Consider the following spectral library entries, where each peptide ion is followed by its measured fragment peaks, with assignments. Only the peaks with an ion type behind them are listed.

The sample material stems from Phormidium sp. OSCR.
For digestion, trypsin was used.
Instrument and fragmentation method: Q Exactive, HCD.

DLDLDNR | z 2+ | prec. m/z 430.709
<peaks>
86.097 [10000] immonium L/I
88.040 [1393] a_1
158.092 [502] y_1-NH3
175.118 [2174] y_1
201.123 [7700] a_2
229.118 [670] b_2
289.161 [1245] y_2
404.189 [182] y_3
517.270 [224] y_4
632.299 [616] y_5
</peaks>
Assignment confidence: near certain